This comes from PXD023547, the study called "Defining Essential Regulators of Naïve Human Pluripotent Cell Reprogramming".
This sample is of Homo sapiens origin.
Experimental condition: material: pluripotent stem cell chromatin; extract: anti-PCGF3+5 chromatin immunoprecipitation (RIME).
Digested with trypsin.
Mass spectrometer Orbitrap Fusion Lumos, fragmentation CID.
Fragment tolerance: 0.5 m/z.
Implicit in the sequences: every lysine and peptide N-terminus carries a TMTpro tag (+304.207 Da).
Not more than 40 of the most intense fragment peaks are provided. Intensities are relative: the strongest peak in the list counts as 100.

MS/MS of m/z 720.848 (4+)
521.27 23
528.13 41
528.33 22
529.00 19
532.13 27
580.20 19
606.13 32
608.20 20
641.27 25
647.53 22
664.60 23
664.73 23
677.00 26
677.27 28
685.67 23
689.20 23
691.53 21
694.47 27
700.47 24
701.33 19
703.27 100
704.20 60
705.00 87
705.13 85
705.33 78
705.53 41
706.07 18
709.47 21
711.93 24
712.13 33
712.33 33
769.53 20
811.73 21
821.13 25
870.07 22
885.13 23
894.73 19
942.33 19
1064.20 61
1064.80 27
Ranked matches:
* N(+0.98)GEFELM(+15.99)HVDEFIDELLHSER (prob. 85%)
* none of these (prob. 15%)
Calculated monoisotopic mass: 2879.3608 Da; Explained intensity: 18%; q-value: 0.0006
Fragment assignments: 528.13 y4; 641.27 y5; 694.47 y11²⁺; 870.07 y14²⁺; 1064.80 y17²⁺; 821.13 y20³⁺; 606.13 b3; 811.73 b11²⁺; 942.33 b13²⁺